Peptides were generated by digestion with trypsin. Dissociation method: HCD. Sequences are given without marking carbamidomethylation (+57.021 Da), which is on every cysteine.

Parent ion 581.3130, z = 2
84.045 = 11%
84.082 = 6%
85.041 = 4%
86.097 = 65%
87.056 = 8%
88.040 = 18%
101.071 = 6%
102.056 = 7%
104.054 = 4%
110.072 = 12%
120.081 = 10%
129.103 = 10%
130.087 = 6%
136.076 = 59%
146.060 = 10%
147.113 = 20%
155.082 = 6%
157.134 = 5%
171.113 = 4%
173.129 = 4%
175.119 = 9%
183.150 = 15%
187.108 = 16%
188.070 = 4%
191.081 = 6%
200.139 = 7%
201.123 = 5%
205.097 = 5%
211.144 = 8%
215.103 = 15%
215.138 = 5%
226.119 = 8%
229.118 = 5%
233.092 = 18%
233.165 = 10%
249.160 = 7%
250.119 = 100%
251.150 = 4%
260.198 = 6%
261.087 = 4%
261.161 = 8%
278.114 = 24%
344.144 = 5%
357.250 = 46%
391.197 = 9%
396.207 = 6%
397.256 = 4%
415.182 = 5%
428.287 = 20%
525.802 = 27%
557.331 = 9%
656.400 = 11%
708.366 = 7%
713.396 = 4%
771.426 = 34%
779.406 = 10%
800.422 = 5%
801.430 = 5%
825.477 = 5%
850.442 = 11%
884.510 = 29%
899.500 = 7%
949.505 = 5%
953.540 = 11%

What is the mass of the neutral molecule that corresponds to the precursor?
1160.611 Da; that is (m/z − 1.00728) times 2.

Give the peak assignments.
- immonium E-H2O, 84.045
- immonium K-NH3, 84.082
- immonium L/I, 86.097
- a1, 87.056
- immonium D, 88.040
- immonium E, 102.056
- y1-H2O, 129.103
- y1-NH3, 130.087
- immonium Y, 136.076
- y1, 147.113
- int. PI-CO, 183.150
- int. ID-CO, 201.123
- int. PI, 211.144
- int. ID, 229.118
- a2, 250.119
- y2, 260.198
- b2-NH3, 261.087
- b2, 278.114
- int. DVE, 344.144
- y3, 357.250
- b3, 391.197
- int. DVEA, 415.182
- y4, 428.287
- y5, 557.331
- y6, 656.400
- y7, 771.426
- y8, 884.510

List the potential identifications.
1. NYIDVEAPIK [99%]
Probably co-isolated: DVVAASAFVER/2 at m/z 582.31, with y1 175.119, b2 215.103, y6 708.366, y7 779.406, y8 850.442, y9 949.505